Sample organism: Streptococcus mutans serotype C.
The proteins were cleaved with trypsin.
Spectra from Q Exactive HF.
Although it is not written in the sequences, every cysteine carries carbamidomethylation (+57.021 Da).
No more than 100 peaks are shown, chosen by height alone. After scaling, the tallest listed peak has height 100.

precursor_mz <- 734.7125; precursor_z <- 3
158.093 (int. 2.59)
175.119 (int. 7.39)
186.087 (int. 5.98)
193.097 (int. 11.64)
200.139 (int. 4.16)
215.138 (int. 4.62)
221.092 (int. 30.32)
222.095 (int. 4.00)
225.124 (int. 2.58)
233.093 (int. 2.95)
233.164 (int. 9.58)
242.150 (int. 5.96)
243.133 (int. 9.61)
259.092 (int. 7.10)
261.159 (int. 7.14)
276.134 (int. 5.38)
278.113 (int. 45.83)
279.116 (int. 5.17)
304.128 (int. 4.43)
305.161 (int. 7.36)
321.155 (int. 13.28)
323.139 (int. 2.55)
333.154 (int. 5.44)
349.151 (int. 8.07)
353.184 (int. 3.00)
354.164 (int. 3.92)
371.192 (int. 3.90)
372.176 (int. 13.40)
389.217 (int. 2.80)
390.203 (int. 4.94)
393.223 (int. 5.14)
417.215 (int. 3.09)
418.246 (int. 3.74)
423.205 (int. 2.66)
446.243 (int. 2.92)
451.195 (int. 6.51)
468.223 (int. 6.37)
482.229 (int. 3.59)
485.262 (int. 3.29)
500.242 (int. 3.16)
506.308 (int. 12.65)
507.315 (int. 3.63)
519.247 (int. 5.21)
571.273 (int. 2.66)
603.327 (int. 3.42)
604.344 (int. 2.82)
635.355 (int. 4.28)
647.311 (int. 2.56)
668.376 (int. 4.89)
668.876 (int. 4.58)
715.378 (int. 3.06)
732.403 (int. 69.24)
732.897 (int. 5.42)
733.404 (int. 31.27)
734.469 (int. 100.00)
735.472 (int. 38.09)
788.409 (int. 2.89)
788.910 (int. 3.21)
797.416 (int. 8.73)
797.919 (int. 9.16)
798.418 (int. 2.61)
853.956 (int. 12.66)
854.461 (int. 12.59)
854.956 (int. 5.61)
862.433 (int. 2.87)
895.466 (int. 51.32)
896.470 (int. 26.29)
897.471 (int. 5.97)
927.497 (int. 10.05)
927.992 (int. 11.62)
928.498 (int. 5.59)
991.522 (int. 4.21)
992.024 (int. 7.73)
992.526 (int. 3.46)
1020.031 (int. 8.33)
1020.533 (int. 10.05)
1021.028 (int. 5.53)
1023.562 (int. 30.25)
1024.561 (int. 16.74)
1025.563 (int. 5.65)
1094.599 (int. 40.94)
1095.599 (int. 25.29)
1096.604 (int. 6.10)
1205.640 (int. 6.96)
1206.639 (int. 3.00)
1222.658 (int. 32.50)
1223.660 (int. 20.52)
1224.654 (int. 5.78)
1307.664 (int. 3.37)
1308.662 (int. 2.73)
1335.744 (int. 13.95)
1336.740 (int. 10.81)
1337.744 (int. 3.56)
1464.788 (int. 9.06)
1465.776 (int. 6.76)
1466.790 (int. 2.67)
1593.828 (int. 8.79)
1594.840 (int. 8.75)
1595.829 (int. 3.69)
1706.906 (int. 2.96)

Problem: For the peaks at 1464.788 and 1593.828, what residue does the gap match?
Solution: The two peaks differ by 129.040; this matches glutamate (E), residue mass 129.043.

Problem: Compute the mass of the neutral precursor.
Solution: 2201.116 Da; that is (m/z − 1.00728) times 3.

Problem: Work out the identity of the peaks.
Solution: 175.119 (y1 +R), 393.223 (y3 +FA), 506.308 (y4 +L), 635.355 (y5 +E), 732.403 (y6 +P), 895.466 (y7 +Y), 1023.562 (y8 +K), 1094.599 (y9 +A), 1222.658 (y10 +Q), 1335.744 (y11 +L), 668.376 (y11^2), 1464.788 (y12 +E), 1593.828 (y13 +E), 797.416 (y13^2), 1706.906 (y14 +L), 853.956 (y14^2), 927.497 (y15^2 +F), 991.522 (y17^2 +GA), 1020.031 (y18^2 +G), 221.092 (b2 +YG), 278.113 (b3 +G), 349.151 (b4 +A), 1307.664 (b12), 158.093 (y1-17), 715.378 (y6-17), 1205.640 (y10-17), 788.409 (y13-18^2), 788.910 (y13-17^2), 193.097 (a2), 321.155 (a4), 186.087 (GGA internal), 200.139 (AK internal), 215.138 (LE-28 internal), 225.124 (LE-18 internal), 233.164 (FL-28 internal), 242.150 (LQ internal), 243.133 (LE internal), 259.092 (EE internal), 261.159 (FL internal), 276.134 (GAF internal), 333.154 (GGAF internal), 353.184 (ELQ-18 internal), 354.164 (LEE-18 internal), 371.192 (ELQ internal), 372.176 (LEE internal), 389.217 (KYP internal), 390.203 (FLE internal), 485.262 (LEEL internal), 519.247 (FLEE internal), 222.095 (b2 iso1), 279.116 (b3 iso1), 507.315 (y4 iso1), 668.876 (y11^2 iso1), 733.404 (y6 iso1), 797.919 (y13^2 iso1), 798.418 (y13^2 iso2), 854.461 (y14^2 iso1), 854.956 (y14^2 iso2), 896.470 (y7 iso1), 897.471 (y7 iso2), 927.992 (y15^2 iso1), 928.498 (y15^2 iso2), 992.024 (y17^2 iso1), 992.526 (y17^2 iso2), 1020.533 (y18^2 iso1), 1021.028 (y18^2 iso2), 1024.561 (y8 iso1), 1025.563 (y8 iso2), 1095.599 (y9 iso1), 1096.604 (y9 iso2), 1206.639 (y10-17 iso1), 1223.660 (y10 iso1), 1224.654 (y10 iso2), 1308.662 (b12 iso1), 1336.740 (y11 iso1), 1337.744 (y11 iso2), 1594.840 (y13 iso1)

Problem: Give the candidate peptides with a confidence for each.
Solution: YGGAFLEELQAKYPELFAR
How sure: very high, 99%

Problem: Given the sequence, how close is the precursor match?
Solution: From the calculated m/z, 734.7125, an error of 0.0 ppm follows.

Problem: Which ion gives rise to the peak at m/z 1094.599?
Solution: m/z 1094.599 = y9; the last 9 residues (AKYPELFAR), charge 1+.

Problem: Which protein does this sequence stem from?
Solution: Glucosyltransferase-I (gtfB, P08987), residues 981 to 999; it is shared, with other genes numbering 1.